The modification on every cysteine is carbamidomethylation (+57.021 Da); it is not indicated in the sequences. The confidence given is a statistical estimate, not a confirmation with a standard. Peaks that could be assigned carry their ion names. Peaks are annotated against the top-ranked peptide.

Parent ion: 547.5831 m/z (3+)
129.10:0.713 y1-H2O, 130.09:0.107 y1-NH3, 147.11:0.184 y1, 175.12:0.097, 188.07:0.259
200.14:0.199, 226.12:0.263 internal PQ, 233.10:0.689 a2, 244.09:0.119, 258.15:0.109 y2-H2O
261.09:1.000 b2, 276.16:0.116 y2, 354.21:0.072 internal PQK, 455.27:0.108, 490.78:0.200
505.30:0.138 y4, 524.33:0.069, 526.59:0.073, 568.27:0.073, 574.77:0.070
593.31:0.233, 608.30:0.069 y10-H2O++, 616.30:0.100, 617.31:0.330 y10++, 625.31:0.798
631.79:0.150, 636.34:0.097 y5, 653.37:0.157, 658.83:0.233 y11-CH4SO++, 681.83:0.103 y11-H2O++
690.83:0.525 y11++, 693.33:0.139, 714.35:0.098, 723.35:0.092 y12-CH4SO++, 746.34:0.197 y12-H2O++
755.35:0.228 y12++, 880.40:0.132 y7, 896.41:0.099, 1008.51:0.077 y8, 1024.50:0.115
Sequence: MEM[+15.9949]PQKDEMTKEK, probability 80%; else MEMPQKDEM[+15.9949]TKEK, probability 20%
Localization is not certain.
Species: Nasonia vitripennis

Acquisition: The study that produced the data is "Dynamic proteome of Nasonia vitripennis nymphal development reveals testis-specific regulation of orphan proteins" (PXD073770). Sample source (organism): Nasonia vitripennis. Enzyme used for proteolysis: trypsin. Acquired on Q Exactive HF.